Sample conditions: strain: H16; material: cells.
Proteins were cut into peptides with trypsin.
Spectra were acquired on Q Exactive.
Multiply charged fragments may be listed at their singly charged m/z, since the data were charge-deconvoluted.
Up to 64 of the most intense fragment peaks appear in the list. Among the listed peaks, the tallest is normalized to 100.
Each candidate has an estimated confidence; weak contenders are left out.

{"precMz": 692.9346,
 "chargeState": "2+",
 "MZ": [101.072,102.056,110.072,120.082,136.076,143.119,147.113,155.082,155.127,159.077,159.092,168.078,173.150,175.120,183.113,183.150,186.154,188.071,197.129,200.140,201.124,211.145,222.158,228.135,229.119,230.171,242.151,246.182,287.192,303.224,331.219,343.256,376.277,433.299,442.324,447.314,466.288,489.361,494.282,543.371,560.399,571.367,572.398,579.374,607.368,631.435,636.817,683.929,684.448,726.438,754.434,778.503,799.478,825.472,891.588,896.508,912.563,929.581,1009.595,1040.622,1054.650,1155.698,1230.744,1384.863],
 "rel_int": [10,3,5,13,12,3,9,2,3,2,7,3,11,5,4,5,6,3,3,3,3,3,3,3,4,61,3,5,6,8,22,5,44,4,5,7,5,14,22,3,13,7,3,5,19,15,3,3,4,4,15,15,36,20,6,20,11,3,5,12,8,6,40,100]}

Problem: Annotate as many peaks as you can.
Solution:
- y1 +K(tmt), 376.277
- y2 +I, 489.361
- y3 +A, 560.399
- y4 +A, 631.435
- y5 +F, 778.503
- y6 +L, 891.588
- y7 +Y, 1054.650
- b1 +(tmt)-T, 331.219
- b2 +Y, 494.282
- b3 +L, 607.368
- b4 +F, 754.434
- b5 +A, 825.472
- b6 +A, 896.508
- b7 +I, 1009.595
- y3-NH3, 543.371
- a1, 303.224
- a2, 466.288
- a3, 579.374
- a4, 726.438
- precursor-H2O++, 683.929
- precursor, 1384.863
- imm(F), 120.082
- imm(Y), 136.076
- tag ion, 230.171

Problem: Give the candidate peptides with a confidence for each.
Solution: (tmt)-TYLFAAIK(tmt)
Conf.: near certain

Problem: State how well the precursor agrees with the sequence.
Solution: From the calculated m/z, 692.9339, an error of +1.1 ppm follows.

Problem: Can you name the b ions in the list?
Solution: b1, b2, b3, b4, b5, b6 and b7.

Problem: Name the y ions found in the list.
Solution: y1, y2, y3, y4, y5, y6 and y7.

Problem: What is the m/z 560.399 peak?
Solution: The annotation at m/z 560.399 is y3, which stands for the last 3 residues (AIK), charge 1+.